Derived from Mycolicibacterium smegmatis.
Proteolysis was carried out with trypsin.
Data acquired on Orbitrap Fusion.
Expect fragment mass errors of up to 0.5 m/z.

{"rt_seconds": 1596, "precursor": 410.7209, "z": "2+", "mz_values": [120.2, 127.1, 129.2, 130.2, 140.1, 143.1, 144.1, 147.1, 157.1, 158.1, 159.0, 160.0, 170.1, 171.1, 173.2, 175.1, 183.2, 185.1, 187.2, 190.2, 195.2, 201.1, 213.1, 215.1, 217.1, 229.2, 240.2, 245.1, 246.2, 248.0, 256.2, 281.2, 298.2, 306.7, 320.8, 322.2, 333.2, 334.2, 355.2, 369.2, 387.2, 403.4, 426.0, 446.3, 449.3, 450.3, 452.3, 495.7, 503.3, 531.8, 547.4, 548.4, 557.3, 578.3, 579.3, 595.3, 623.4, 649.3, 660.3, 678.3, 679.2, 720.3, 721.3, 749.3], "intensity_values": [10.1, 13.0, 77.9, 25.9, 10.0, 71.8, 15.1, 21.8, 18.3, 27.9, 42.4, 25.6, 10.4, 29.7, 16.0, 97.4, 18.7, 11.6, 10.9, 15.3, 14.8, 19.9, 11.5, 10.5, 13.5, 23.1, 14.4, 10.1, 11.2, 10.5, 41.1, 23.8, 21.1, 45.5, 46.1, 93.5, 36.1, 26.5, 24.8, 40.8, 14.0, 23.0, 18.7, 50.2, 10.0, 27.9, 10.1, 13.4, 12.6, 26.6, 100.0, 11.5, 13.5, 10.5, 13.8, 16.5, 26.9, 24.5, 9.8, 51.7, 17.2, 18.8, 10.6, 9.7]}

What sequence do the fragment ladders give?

The neutral mass of the precursor (m/z 410.7209, 2+) is 819.427 Da.

y ladder as read from the C-terminus, with water plus a proton (19.018) as the base:
y1 175.1: +156.1 = R
y(n) 446.3: +271.2 = possibly D + R (order not shown)
y(n) 547.4: +101.1 = T
y(n) 678.3: +130.9 = M
y(n) 749.3: +71.0 = A
Final y -> MH+: 71.1 = A

Sequence with mass gaps: AAMT{271.2}R.

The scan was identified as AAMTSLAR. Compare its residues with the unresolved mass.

SLA weighs 271.153, for the gap of 271.2.
Calculated mass 819.427 Da; observed 819.427 Da.

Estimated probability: 0.99
Fragment annotation: 143.1 is b2, 157.1 is y1-H2O, 158.1 is y1-NH3, 175.1 is y1, 229.2 is y2-NH3, 246.2 is y2 or a3, 446.3 is y4, 547.4 is y5, 548.4 is y5 iso1, 557.3 is b6-H2O, 660.3 is y6-H2O, 678.3 is y6, 679.2 is y6 iso1, 749.3 is y7